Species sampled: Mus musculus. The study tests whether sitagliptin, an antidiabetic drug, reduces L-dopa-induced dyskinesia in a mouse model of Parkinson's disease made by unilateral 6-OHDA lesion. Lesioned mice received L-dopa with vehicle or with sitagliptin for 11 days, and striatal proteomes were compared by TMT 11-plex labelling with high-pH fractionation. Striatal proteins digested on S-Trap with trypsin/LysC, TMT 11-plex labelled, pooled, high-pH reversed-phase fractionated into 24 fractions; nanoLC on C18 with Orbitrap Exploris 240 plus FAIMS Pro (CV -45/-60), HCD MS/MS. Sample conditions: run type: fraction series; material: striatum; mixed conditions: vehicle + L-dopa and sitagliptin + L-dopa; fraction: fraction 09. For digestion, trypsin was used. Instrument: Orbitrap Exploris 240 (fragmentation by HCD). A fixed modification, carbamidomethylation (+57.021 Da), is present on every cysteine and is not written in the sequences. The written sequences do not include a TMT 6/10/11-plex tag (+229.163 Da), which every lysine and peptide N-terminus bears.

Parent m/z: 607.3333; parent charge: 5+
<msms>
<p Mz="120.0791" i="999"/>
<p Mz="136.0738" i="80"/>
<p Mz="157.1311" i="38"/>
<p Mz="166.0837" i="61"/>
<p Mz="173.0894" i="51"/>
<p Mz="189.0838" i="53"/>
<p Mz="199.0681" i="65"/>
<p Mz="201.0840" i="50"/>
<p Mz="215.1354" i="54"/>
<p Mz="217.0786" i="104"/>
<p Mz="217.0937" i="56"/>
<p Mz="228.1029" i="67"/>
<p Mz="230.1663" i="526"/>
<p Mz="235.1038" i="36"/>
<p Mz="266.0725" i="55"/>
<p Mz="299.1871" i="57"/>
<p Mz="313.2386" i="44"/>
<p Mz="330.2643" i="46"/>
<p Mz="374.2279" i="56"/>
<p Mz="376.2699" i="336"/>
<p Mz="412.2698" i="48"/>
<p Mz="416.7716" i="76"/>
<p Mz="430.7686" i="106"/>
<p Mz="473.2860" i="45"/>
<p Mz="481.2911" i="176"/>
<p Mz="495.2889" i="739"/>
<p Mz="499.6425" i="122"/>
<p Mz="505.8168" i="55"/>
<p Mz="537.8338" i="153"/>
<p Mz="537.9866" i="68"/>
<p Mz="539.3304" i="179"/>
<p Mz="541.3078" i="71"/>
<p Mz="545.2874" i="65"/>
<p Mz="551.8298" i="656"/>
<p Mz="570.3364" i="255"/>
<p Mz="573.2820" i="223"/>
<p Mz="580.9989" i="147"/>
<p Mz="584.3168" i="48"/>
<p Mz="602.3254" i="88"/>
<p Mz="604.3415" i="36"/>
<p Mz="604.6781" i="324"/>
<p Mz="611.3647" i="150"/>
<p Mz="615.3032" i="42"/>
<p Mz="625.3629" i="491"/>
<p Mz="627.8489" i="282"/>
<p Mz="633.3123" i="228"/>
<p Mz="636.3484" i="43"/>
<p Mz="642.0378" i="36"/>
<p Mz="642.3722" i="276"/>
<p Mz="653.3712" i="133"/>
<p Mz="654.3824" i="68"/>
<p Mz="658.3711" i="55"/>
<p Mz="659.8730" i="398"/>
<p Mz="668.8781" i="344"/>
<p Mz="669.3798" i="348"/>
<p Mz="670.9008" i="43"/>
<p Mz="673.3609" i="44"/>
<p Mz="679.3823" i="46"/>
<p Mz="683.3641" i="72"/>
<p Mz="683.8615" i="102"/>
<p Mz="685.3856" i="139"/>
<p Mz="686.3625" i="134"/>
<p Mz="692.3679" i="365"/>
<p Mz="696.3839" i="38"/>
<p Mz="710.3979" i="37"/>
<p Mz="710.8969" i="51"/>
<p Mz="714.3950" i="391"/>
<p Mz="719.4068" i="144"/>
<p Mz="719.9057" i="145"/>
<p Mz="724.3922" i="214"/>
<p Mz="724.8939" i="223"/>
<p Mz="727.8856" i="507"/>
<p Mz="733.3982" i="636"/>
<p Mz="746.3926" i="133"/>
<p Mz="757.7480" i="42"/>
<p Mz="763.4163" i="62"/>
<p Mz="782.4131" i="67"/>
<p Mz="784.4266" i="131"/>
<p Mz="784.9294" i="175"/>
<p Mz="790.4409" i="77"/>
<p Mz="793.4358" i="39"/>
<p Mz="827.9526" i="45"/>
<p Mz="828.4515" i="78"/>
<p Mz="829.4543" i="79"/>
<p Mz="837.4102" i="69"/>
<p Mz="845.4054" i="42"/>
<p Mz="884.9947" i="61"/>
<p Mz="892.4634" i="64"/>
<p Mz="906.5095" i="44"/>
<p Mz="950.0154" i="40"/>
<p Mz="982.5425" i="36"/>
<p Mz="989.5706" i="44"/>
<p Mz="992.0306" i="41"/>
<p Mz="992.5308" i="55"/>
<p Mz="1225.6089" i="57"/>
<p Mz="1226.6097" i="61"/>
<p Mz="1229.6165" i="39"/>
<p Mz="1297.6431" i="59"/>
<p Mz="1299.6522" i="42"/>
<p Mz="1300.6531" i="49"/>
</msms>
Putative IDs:
  KCLELFSELAEDKENYK (prob. 0.99)
Calculated mass: 3031.6711 Da; Precursor error: -13.5 ppm; Explained intensity: 64%; Cleavages seen: 15 of 16; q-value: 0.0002; Protein: Heat shock protein HSP 90-beta (Hsp90ab1, P11499); Protein positions: 411-427; Residues the ladder does not order: K1-C2
Fragment assignments:
120.0791 → imm(F)
136.0738 → imm(Y)
173.0894 → internal-AE-CO
189.0838 → internal-SE-CO
199.0681 → internal-SE-H2O
201.0840 → internal-AE
217.0786 → internal-SE
217.0937 → internal-FS-H2O
230.1663 → tag ion
235.1038 → internal-FS
374.2279 → b2++
376.2699 → y1
430.7686 → b3++
473.2860 → internal-DK
495.2889 → b4++
539.3304 → y2
551.8298 → b5++
570.3364 → y5++
584.3168 → internal-EDK-H2O
602.3254 → internal-EDK
625.3629 → b6++
627.8489 → y6++
636.3484 → y3-NH3
653.3712 → y3
659.8730 → b7-H2O++
668.8781 → b7++
669.3798 → b7++ isotope
673.3609 → internal-AEDK
683.3641 → y7-H2O++
683.8615 → y7-NH3++
692.3679 → y7++
724.3922 → b8-H2O++
724.8939 → b8-H2O++ isotope
727.8856 → y8++
733.3982 → b8++
782.4131 → y4
784.4266 → y9++
784.9294 → y9++ isotope
892.4634 → y11++
989.5706 → b4